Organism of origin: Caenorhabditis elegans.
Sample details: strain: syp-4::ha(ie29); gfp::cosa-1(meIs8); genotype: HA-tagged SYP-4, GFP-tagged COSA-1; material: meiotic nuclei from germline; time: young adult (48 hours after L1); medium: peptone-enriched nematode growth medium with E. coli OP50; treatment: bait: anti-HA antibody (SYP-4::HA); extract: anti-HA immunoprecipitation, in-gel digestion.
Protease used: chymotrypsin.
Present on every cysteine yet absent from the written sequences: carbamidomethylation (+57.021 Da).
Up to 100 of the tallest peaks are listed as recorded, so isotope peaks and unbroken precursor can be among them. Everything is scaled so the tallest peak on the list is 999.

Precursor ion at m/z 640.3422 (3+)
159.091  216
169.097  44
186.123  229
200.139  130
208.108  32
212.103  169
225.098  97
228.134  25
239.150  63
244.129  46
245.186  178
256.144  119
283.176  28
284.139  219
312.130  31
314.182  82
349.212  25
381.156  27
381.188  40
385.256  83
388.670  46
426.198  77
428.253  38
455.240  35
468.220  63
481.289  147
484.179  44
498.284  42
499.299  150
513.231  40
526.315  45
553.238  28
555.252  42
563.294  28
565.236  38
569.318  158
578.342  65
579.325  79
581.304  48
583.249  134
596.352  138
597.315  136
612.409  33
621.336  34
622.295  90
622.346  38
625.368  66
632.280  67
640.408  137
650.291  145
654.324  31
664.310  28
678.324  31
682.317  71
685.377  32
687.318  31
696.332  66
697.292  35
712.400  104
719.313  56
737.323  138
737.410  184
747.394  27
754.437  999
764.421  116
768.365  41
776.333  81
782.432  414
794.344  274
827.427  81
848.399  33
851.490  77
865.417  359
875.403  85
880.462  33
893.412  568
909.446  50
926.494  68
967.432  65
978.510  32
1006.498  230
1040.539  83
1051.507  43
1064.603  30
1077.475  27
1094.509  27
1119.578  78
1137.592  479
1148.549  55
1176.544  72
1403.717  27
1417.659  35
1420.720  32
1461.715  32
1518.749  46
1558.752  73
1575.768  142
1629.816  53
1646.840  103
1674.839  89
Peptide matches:
  GKAKNPWPNVDSHSGVLL, probability 0.99
Calculated monoisotopic mass: 1918.0061 Da | Precursor mass error: -0.7 ppm | Intensity explained: 48% | Bonds covered: 14 of 17 | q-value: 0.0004 | Protein: Probable citrate synthase, mitochondrial (cts-1, P34575) | Protein's organism: Caenorhabditis elegans | Cleavage: one end was not made by the enzyme | Order taken from the database: A3-K4, H13-S14
Annotated peaks: 245.19: y2; 625.37: y6; 712.40: y7; 827.43: y8; 926.49: y9; 1040.54: y10; 1137.59: y11; 1420.72: y13; 621.34: y17^3+; 186.12: b2; 385.26: b4; 499.30: b5; 596.35: b6; 782.43: b7; 1518.75: b14; 1575.77: b15; 1674.84: b16; 1119.58: y11-H2O; 169.10: b2-NH3; 239.15: b3-H2O; 481.29: b5-H2O; 578.34: b6-H2O; 579.33: b6-NH3; 764.42: b7-H2O; 1558.75: b15-NH3; 754.44: a7; 1646.84: a16; 244.13: int SGV; 312.13: int SHS; 314.18: int AKN; 381.19: int HSGV; 426.20: int PNVD; 513.23: int PNVDS; 650.29: int PNVDSH; 159.09: Imm-W